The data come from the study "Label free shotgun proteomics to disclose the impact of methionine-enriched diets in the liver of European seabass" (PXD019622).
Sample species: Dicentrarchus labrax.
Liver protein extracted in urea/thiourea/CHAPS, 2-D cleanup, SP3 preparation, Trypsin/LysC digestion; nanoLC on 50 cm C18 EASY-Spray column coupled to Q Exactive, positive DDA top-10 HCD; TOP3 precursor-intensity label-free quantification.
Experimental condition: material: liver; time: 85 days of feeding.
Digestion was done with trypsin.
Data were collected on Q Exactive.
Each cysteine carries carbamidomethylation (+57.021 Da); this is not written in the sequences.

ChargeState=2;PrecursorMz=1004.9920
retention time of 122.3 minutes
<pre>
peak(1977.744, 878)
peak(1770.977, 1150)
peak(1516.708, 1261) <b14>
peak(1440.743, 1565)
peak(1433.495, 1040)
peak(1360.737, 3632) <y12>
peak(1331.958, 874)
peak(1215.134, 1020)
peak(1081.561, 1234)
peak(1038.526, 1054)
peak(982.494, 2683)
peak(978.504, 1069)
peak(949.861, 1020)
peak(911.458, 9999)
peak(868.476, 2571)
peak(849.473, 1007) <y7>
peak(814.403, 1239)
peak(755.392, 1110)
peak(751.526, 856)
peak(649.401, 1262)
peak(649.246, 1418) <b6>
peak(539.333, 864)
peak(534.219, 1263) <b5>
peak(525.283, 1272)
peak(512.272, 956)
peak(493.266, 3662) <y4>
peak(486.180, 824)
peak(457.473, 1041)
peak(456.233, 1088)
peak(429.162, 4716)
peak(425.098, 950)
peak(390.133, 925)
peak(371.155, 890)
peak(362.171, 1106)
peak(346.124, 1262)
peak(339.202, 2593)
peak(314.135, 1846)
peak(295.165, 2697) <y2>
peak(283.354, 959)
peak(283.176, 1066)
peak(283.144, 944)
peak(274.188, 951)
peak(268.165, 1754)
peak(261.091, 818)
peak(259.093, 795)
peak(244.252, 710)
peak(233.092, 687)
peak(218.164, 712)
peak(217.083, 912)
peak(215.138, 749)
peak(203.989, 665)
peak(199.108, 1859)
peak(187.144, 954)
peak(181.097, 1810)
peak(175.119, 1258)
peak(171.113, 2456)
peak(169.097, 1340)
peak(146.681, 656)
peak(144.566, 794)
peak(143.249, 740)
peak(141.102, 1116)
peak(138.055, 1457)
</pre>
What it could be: {"YGPTDDPSVVEKDLPTYL": "highly likely, 90%"}
Formula: C91H137N19O32; Mass error: +0.9 ppm; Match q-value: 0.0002; Organism: Dicentrarchus labrax; Observed mass: 2007.969 Da